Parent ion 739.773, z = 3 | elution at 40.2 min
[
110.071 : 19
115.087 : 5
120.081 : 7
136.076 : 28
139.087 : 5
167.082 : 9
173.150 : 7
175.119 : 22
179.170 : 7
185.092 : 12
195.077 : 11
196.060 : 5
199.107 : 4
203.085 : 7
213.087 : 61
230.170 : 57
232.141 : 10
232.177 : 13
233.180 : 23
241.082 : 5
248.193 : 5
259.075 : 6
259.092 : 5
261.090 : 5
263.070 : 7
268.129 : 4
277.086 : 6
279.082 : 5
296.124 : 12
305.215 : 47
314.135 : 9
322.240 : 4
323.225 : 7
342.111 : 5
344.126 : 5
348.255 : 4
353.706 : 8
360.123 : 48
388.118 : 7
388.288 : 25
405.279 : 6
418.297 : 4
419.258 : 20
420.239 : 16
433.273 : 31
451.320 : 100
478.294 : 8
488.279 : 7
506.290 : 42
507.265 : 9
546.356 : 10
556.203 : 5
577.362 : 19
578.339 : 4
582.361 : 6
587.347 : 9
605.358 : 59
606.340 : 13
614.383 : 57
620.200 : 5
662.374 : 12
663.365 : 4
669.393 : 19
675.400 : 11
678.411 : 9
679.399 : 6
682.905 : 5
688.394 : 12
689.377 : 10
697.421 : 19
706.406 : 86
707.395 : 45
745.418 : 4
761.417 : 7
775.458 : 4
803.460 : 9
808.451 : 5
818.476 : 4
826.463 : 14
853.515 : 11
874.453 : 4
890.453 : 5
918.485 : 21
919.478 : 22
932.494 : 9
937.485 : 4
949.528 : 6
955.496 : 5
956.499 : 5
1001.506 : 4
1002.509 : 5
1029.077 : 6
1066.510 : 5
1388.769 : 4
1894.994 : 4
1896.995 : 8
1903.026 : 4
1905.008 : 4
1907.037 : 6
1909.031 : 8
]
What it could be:
1. (+304.21)-QIEQEK(+304.21)LASMK(+304.21) [0.99]
Modified residues: a TMTpro tag on the N-terminus, a TMTpro tag on K6 and a TMTpro tag on K11
Formula: C79[13C]21H172N18[15N]6O28S
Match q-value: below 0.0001
Precursor neutral mass: 2216.297 Da
Residues the ladder does not order: L7-A8
Ion assignments:
451.320,y1
582.361,y2
669.393,y3
853.515,y5
433.273,b1
546.356,b2
675.400,b3
803.460,b4
932.494,b5
682.905,b6^2
818.476,b9^2
405.279,a1
775.458,a4
305.215,cleaved tag

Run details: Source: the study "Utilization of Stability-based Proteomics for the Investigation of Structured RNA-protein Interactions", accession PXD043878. Taxon: Homo sapiens. The peptides come from proteins digested with trypsin. How were the spectra acquired? On Orbitrap Exploris 480, using HCD.